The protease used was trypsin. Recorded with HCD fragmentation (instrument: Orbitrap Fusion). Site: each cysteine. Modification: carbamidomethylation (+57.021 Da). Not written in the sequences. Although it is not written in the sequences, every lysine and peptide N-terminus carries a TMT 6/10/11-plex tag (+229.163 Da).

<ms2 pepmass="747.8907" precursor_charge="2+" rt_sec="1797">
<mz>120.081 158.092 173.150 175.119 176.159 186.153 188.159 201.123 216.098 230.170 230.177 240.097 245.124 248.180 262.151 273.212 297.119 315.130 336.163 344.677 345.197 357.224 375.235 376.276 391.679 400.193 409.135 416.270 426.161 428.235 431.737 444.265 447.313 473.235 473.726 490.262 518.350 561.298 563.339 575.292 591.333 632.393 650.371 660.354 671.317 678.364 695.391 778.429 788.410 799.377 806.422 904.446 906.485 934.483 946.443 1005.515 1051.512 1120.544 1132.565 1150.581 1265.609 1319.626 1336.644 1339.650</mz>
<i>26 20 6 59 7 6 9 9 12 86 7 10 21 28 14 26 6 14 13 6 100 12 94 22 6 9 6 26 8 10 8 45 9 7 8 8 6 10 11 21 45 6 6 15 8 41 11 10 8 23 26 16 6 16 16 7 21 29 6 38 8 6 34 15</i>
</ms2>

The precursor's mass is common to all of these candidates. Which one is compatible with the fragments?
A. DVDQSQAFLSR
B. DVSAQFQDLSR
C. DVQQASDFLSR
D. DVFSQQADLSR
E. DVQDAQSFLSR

The answer is D.

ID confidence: 0.99
Annotation: 175.12 -> y(1); 262.15 -> y(2); 375.24 -> y(3); 490.26 -> y(4); 561.30 -> y(5); 904.45 -> y(8); 1051.51 -> y(9); 1150.58 -> y(10); 345.20 -> b(1); 444.27 -> b(2); 591.33 -> b(3); 678.36 -> b(4); 806.42 -> b(5); 934.48 -> b(6); 1005.52 -> b(7); 1120.54 -> b(8); 158.09 -> y(1)-NH3; 245.12 -> y(2)-NH3; 357.22 -> y(3)-H2O; 473.24 -> y(4)-NH3; 1132.57 -> y(10)-H2O; 660.35 -> b(4)-H2O; 788.41 -> b(5)-H2O; 416.27 -> a(2); 563.34 -> a(3); 650.37 -> a(4); 778.43 -> a(5); 906.49 -> a(6); 201.12 -> int. LS; 216.10 -> int. SQ; 315.13 -> int. QAD; 120.08 -> imm F; 230.17 -> tag ion